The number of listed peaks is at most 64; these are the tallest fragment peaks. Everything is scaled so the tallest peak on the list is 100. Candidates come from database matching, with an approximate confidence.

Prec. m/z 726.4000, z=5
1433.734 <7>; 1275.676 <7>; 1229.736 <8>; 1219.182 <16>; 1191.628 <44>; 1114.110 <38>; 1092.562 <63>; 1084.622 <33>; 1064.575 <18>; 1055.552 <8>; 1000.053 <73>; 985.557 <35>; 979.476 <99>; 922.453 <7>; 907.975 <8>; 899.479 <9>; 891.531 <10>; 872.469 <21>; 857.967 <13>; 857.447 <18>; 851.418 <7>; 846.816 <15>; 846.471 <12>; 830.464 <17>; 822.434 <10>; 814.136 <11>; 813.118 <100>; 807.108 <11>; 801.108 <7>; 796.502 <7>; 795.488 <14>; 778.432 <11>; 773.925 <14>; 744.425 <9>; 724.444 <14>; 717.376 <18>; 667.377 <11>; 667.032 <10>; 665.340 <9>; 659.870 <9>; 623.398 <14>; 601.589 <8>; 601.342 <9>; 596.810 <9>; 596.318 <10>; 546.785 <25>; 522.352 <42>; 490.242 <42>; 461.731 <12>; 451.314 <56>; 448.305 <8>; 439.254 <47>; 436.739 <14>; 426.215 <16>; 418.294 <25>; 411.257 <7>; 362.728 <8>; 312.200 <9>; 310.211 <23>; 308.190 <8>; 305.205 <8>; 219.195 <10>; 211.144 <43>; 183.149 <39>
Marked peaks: 451.314 y1 +K[iTRAQ8plex] | 522.352 y2 +A | 623.398 y3 +T | 312.200 y3 2+ | 724.444 y4 +T | 362.728 y4 2+ | 795.488 y5 +A | 659.870 y10 2+ | 1433.734 y11 +D | 717.376 y11 2+ | 773.925 y12 2+ +I | 830.464 y13 2+ +L | 1000.053 y16 2+ +PEI | 667.032 y16 3+ | 1064.575 y17 2+ +E | 1114.110 y18 2+ +V | 1219.182 y20 2+ +PI | 813.118 y20 3+ | 418.294 b1 +[iTRAQ8plex]-I | 922.453 b5 | 979.476 b6 +G | 1092.562 b7 +L | 1191.628 b8 +V | 891.531 y6-NH3 | 1055.552 y17-H2O 2+ | 183.149 internal PI-CO | 211.144 internal PI | 310.211 internal LVP | 439.254 internal PIVE
Matches:
1. [iTRAQ8plex]-IC[Carbamidomethyl]QESGLVPIVEPEILIDGTHDLATTAK[iTRAQ8plex], probability 99%
Molecular formula: C146[13C]14H267N39[15N]2O51S
Mass error: -1.5 ppm
Matched intensity: 66%
Backbone bonds with an ion: 17 of 27
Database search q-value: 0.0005

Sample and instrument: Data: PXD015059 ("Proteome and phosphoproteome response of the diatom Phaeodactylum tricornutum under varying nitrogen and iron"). Origin (species): Phaeodactylum tricornutum. Protein cleavage by trypsin. Acquisition was done on LTQ Orbitrap Velos.